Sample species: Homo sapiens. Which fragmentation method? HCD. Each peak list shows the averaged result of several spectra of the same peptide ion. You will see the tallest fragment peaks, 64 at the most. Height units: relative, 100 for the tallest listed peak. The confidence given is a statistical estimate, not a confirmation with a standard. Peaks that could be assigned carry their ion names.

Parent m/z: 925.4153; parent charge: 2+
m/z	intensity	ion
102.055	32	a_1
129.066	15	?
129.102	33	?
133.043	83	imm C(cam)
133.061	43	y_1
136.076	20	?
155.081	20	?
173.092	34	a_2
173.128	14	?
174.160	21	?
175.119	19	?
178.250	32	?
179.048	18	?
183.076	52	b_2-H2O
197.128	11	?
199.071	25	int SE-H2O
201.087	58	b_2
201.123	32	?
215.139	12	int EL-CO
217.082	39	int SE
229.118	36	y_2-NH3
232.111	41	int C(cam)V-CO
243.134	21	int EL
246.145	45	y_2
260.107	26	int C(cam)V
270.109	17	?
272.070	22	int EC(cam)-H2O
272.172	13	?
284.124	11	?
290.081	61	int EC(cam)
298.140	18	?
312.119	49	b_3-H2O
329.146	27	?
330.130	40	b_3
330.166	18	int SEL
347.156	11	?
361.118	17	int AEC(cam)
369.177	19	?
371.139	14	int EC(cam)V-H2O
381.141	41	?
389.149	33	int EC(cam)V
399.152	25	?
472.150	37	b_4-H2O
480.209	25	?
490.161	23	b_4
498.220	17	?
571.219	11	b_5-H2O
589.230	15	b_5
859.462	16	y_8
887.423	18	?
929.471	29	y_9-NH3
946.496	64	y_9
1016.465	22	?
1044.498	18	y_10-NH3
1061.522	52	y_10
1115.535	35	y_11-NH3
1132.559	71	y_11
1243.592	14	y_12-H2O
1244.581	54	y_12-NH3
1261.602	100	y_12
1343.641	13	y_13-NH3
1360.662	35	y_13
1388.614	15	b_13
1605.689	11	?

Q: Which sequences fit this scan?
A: EAEC(cam)VEADSGRLASELN (confidence 0.99)

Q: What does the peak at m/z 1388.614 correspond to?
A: m/z 1388.614 represents b_13, namely the first 13 residues (EAECVEADSGRLA), charge 1+.